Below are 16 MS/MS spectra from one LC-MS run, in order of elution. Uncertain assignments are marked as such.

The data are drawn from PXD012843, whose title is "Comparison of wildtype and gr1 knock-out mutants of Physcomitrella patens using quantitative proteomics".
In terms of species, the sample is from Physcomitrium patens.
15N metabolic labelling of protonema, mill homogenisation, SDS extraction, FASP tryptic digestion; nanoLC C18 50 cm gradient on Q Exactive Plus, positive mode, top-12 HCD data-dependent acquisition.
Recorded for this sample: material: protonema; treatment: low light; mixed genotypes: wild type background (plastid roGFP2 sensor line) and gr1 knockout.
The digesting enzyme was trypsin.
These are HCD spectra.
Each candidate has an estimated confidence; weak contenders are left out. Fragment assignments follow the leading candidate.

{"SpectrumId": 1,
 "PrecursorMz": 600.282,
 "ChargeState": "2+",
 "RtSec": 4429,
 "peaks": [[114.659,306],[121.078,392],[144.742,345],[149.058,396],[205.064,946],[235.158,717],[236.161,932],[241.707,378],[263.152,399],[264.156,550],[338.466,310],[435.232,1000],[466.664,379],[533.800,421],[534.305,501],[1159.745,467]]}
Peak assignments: b2 at 205.064, y3 at 435.232, y4 at 534.305
Peptide: M[Oxidation]GSQVM[Oxidation]VPYR
Probability: 90%
Molecular formula: C50H82N14O16S2
Calculated monoisotopic mass: 1198.5475 Da
Bond coverage: 3 of 9
From protein: NAD-dependent epimerase/dehydratase domain-containing protein (LOC112291441, A9SHF0)
Location: 96-105

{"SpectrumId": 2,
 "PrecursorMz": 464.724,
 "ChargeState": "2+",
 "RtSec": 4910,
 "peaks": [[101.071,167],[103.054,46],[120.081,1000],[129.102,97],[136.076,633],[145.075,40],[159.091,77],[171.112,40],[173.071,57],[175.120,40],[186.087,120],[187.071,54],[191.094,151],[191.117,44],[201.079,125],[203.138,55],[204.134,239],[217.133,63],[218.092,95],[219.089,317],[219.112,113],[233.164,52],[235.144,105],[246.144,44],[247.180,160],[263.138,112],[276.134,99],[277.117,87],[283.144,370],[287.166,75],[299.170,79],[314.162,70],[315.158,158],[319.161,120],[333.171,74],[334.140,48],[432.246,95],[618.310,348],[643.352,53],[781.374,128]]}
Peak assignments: imm(F) at 120.081, y1-H2O at 129.102, imm(Y) at 136.076, int GE at 187.071, y2 at 204.134, a2 at 283.144, y3 at 319.161, y4 at 432.246, y6 at 618.310, y7 at 781.374
Peptide: FYGELDGK
Probability: 99%
Molecular formula: C43H61N9O14
Calculated monoisotopic mass: 927.4338 Da
Bond coverage: 5 of 7
From protein: Polyunsaturated fatty acid specific elongation enzyme 1 (PSE1, Q8S4Q5)
Location: 7-14

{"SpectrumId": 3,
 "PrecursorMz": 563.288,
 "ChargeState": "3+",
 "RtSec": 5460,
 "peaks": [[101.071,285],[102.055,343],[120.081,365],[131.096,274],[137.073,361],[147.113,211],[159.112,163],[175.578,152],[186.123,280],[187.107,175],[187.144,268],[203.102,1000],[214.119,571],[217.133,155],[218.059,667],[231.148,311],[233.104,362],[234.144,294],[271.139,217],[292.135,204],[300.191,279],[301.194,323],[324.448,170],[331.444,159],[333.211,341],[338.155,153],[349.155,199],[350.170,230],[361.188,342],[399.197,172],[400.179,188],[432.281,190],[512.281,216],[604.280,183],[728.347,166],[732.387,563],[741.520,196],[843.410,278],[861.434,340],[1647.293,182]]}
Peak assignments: imm(Q) at 101.071, imm(E) at 102.055, y1 at 147.113, y2 at 234.144, b3 at 271.139, y3 at 333.211, b4 at 399.197, int VEGN at 400.179, y4 at 432.281, b5 at 512.281, y7 at 732.387, y8-H2O at 843.410, y8 at 861.434
Peptide: AAQQLESVEGNEVVSK
Probability: 99%
Molecular formula: C70H118N20O28
Calculated monoisotopic mass: 1686.8424 Da
Bond coverage: 9 of 15
From protein: Uncharacterized protein (LOC112285932, A0A2K1K6D3)
Location: 363-378

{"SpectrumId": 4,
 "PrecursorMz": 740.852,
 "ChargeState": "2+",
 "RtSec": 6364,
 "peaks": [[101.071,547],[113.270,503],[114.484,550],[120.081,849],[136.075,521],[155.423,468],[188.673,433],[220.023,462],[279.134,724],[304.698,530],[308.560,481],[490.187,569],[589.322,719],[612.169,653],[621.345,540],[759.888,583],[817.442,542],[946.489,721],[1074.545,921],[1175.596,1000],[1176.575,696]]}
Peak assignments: imm(Q) at 101.071, y5 at 589.322, y7 at 817.442, y8 at 946.489, y9 at 1074.545, y10 at 1175.596
Peptide: ASM[Oxidation]TQEDLAELTR
Probability: 90%
Molecular formula: C59H101N17O25S
Calculated monoisotopic mass: 1479.6875 Da
Bond coverage: 5 of 12
From protein: Peptidase M16C associated domain-containing protein (LOC112282483, A0A2K1KI97)
Location: 591-603

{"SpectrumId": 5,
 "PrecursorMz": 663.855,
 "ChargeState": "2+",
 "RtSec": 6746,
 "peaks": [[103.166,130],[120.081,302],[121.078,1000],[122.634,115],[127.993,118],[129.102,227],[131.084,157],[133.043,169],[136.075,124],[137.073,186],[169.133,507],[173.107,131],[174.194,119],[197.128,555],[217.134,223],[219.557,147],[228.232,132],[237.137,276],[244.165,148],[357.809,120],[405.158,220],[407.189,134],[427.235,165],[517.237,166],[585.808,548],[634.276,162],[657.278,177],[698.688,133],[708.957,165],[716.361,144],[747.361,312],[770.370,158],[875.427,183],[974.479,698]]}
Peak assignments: a2 at 129.102, y11++ at 585.808, y6 at 634.276, y7 at 747.361, y8 at 875.427, y9 at 974.479
Peptide: GVPVVQLDESAGR
Probability: 90%
Molecular formula: C56H95N17O20
Calculated monoisotopic mass: 1325.6939 Da
Bond coverage: 5 of 12
From protein: Uncharacterized protein (LOC112283582, A0A7I4FAT0)
Location: 487-499

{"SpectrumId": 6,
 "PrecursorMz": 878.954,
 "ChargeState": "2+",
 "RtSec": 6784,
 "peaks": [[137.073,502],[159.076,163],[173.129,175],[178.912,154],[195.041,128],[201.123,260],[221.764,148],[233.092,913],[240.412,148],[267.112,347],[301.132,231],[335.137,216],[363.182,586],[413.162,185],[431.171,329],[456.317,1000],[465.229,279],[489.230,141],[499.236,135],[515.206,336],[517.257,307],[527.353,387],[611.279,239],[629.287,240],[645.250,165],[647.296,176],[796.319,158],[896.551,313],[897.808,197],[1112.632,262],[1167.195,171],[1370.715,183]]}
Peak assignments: a2 at 173.129, b2 at 201.123, y4 at 456.317, y5 at 527.353, y9 at 896.551, y11 at 1112.632, y13 at 1370.715
Peptide: VTGEEEDTGAQIAPIVK
Probability: 90%
Molecular formula: C75H125N19O29
Calculated monoisotopic mass: 1755.8891 Da
Bond coverage: 6 of 16
From protein: RanBD1 domain-containing protein (LOC112290134, A0A2K1JLW4)
Location: 32-48

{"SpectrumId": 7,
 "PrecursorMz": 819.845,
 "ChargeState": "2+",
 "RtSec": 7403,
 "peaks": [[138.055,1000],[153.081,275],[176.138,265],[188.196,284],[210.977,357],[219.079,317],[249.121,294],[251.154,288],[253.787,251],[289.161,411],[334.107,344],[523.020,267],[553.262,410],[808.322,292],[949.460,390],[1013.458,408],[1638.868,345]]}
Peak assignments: b2 at 219.079, y3 at 289.161, b3 at 334.107, y9 at 1013.458
Peptide: AM[Oxidation]DEYTSEIFM[Oxidation]GGR
Probability: 90%
Molecular formula: C68H103N17O26S2
Calculated monoisotopic mass: 1637.6702 Da
Bond coverage: 4 of 13

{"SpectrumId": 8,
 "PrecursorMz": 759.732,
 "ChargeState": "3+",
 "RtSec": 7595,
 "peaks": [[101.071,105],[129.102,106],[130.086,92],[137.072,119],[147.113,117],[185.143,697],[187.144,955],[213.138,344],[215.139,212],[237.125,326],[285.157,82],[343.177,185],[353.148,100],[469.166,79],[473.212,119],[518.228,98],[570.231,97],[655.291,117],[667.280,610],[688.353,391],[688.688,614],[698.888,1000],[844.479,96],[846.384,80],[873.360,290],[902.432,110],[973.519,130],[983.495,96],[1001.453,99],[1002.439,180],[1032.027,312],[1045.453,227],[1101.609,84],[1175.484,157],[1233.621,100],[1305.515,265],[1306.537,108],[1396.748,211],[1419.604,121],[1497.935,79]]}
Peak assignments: y1-H2O at 129.102, y1-NH3 at 130.086, y1 at 147.113, y3++ at 187.144, b2 at 215.139, int PGPYHD at 667.280, y18+++ at 688.353, y18+++ isotope at 688.688, y12++ at 698.888, y7 at 844.479, y8 at 973.519, y17++ at 983.495, y18++ at 1032.027, y9 at 1101.609, y12 at 1396.748
Peptide: TLPGPYHDPPTKEEVNELLK
Probability: 90%
Molecular formula: C103H161N25O33
Calculated monoisotopic mass: 2276.1689 Da
Bond coverage: 8 of 19
From protein: EF-hand domain-containing protein (LOC112289453, A9SEI6)
Location: 53-72

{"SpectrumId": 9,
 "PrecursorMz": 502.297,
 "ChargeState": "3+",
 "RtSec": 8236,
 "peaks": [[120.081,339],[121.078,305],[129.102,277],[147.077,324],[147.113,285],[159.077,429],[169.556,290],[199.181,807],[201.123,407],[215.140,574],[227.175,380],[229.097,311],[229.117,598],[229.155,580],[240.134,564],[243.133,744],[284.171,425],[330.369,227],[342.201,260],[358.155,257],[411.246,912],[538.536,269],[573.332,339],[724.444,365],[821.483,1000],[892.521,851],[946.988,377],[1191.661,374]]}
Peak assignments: y1-H2O at 129.102, y1 at 147.113, b2 at 159.077, b3-H2O at 240.134, y2 at 284.171, int VEI at 342.201, y7++ at 411.246, y7 at 821.483, y8 at 892.521
Peptide: GTVEIIAPVELVHK
Probability: 90%
Molecular formula: C69H117N17O20
Calculated monoisotopic mass: 1503.8661 Da
Bond coverage: 5 of 13

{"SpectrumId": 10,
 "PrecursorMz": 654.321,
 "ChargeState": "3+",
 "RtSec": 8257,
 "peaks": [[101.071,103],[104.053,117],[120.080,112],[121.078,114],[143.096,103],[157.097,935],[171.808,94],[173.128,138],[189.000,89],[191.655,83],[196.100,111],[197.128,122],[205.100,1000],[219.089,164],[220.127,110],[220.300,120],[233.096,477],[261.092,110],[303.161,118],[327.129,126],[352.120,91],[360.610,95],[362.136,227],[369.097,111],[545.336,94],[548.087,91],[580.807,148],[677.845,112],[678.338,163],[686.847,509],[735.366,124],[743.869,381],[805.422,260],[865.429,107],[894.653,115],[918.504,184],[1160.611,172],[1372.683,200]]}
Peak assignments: imm(Q) at 101.071, imm(M) at 104.053, a2 at 205.100, b2 at 233.096, int ME at 261.092, int NPD at 327.129, b3 at 362.136, y4 at 545.336, y9++ at 580.807, y11-H2O++ at 677.845, y11-NH3++ at 678.338, y11++ at 686.847, y12-NH3++ at 735.366, y12++ at 743.869, y6 at 805.422, y7 at 918.504, y9 at 1160.611, y11 at 1372.683
Peptide: TMEINPDNQIMEELRK
Probability: 99%
Molecular formula: C81H137N23O29S2
Calculated monoisotopic mass: 1959.9394 Da
Bond coverage: 8 of 15

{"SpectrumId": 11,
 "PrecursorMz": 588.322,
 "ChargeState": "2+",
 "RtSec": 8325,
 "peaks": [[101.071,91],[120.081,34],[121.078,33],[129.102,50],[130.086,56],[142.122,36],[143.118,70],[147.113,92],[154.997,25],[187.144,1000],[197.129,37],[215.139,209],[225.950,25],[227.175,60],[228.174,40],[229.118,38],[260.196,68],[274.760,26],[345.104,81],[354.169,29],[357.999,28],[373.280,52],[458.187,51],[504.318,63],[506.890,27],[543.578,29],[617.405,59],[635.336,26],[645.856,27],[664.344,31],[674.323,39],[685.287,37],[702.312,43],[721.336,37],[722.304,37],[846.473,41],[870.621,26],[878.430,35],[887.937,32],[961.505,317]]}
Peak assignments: y1-H2O at 129.102, y1-NH3 at 130.086, y1 at 147.113, a2 at 187.144, b2-H2O at 197.129, b2 at 215.139, int ID at 229.118, y2 at 260.196, b7-H2O at 702.312, y8 at 846.473, y9 at 961.505
Peptide: TIDSATMPVIK
Probability: 90%
Molecular formula: C51H90N12O17S
Calculated monoisotopic mass: 1174.6268 Da
Bond coverage: 4 of 10
From protein: DCD domain-containing protein (LOC112277319, A0A7I4FHZ2)
Location: 988-998

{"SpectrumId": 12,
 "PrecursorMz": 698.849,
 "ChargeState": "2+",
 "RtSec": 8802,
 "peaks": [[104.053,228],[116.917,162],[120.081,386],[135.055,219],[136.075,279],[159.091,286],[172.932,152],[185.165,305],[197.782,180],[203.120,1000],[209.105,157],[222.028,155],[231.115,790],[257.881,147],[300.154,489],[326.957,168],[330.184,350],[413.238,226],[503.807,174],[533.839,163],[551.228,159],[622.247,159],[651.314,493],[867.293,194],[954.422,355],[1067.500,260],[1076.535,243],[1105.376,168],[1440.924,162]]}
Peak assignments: imm(M) at 104.053, imm(F) at 120.081, a2 at 203.120, b2 at 231.115, b3 at 330.184, y5 at 651.314, y8 at 954.422, y9 at 1067.500
Peptide: MVVISTDPFMEK
Probability: 90%
Molecular formula: C62H101N13O19S2
Calculated monoisotopic mass: 1395.6778 Da
Bond coverage: 4 of 11

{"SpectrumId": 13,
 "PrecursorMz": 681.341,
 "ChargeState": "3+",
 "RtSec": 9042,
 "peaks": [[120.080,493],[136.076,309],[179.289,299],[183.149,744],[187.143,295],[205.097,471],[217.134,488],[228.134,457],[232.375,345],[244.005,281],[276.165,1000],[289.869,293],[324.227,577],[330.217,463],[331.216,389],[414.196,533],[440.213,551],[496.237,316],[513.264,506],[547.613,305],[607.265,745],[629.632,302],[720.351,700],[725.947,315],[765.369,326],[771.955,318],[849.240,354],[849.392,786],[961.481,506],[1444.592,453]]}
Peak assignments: y2 at 276.165, b4 at 414.196, int PLND at 440.213, b5-NH3 at 496.237, b5 at 513.264, y5 at 607.265, y6 at 720.351, y13++ at 765.369, y7 at 849.392
Peptide: ADLNVPLNDQLEITDDTR
Probability: 90%
Molecular formula: C85H140N24O34
Calculated monoisotopic mass: 2040.9964 Da
Bond coverage: 6 of 17

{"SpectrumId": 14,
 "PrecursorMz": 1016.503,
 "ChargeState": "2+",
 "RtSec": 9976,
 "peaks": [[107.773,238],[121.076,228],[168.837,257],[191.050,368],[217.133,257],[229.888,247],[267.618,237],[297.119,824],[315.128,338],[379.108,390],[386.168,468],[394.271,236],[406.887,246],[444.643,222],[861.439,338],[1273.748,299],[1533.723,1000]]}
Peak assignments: b3-H2O at 297.119, b3 at 315.128, b4 at 386.168, y7 at 861.439, y13 at 1533.723
Peptide: ENAAIPFEADLPEYVEPK
Probability: 60%

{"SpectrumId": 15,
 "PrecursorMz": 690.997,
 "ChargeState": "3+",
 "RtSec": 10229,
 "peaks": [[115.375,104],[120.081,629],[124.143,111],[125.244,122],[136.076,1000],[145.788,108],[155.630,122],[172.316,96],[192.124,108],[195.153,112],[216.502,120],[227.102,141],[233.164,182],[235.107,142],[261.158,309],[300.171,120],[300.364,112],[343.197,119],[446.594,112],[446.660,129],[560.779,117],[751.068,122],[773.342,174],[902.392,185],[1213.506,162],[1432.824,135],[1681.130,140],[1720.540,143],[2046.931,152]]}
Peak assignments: imm(F) at 120.081, imm(Y) at 136.076, int PE at 227.102, a2 at 233.164, int SF at 235.107, b2 at 261.158, y6 at 773.342, y7 at 902.392
Peptide: LFTPELASFYEGYYENK
Probability: 60%

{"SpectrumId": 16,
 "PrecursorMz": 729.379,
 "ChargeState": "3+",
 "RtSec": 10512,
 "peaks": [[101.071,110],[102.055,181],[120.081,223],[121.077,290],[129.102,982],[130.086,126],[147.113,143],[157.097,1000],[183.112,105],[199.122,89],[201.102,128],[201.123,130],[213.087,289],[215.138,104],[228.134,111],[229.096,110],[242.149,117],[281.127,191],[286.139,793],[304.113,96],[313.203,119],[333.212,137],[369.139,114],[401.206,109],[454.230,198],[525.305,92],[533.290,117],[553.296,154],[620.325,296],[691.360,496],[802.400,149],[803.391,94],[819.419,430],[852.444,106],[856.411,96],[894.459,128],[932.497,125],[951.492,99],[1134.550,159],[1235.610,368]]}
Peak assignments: imm(Q) at 101.071, imm(E) at 102.055, a2 at 129.102, y1-NH3 at 130.086, y1 at 147.113, b2 at 157.097, int VT-H2O at 183.112, int VT at 201.123, int PD at 213.087, int GAV at 228.134, int IQ at 242.149, b3 at 286.139, int TSD at 304.113, y3 at 333.212, y8-H2O++ at 401.206, int PDLGA at 454.230, y5 at 533.290, int PDLGAV at 553.296, y6 at 620.325, y7 at 691.360, y8-NH3 at 802.400, y8 at 819.419, b9 at 852.444, y18++ at 894.459, y9 at 932.497, y11 at 1134.550, y12 at 1235.610
Peptide: GVELPDLGAVTSDIQASAESVK
Probability: 99%
Molecular formula: C93H156N24O36
Calculated monoisotopic mass: 2185.1114 Da
Bond coverage: 13 of 21
From protein: Rhodanese domain-containing protein (LOC112287651, A9SUK7)
Location: 423-444